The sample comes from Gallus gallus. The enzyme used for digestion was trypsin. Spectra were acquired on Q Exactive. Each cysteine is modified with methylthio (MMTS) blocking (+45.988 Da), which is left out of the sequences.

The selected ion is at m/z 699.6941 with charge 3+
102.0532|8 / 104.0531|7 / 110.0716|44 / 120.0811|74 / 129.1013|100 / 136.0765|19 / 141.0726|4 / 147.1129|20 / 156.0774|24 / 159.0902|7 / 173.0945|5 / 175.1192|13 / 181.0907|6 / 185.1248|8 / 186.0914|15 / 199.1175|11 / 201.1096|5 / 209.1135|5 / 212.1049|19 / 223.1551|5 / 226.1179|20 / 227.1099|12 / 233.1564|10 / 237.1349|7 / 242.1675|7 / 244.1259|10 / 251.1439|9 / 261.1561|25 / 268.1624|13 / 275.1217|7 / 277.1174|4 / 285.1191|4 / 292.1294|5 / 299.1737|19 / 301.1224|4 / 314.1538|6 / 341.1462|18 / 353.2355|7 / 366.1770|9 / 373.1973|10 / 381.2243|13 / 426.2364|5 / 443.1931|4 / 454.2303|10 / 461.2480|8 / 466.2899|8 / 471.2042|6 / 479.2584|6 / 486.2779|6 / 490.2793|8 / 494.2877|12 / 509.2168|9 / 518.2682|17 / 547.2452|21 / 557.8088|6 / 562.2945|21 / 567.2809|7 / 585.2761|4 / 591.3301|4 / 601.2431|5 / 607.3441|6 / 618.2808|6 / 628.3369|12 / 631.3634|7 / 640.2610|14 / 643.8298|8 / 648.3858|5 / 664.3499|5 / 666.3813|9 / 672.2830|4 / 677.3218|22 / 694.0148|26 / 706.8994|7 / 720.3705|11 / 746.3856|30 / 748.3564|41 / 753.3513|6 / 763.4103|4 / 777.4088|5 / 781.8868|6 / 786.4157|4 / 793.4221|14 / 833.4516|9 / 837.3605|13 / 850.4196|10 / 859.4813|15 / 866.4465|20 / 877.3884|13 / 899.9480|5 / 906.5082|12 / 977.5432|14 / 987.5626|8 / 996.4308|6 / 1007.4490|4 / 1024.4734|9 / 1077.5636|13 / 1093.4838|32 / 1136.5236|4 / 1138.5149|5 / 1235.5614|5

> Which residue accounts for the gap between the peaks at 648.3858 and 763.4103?
The residue mass of aspartate (D) is 115.0269, which matches the gap of 115.0245.

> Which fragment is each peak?
* 129.1013 = y1-H2O
* 110.0716 = imm(H)
* 1093.4838 = y9
* 746.3856 = b7-NH3
* 694.0148 = p-NH3+++
* 261.1561 = y2
* 547.2452 = y9++
* 147.1129 = y1
* 299.1737 = b3
* 341.1462 = internal PEN
* 518.2682 = b5-NH3
* 640.2610 = y5
* 494.2877 = b9-NH3++
* 244.1259 = y2-NH3
* 850.4196 = y14++
* 454.2303 = internal PENI
* 366.1770 = internal HLD
* 509.2168 = y4
* 987.5626 = b9-NH3
* 104.0531 = imm(M)
* 479.2584 = internal HLDL
* 753.3513 = y6
* 996.4308 = y8
* 781.8868 = y13++
* 664.3499 = b12-NH3++
* 648.3858 = b6
* 899.9480 = y15++
* 786.4157 = b14-NH3++
* 763.4103 = b7

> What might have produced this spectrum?
1) QGIVHLDLKPENIMCVNK 0.99

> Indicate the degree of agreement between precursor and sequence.
The calculated m/z comes out at 699.6933, for an error of +1.1 ppm.

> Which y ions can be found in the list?
y1, y2, y4, y5, y6, y8, y9, y13, y14 and y15.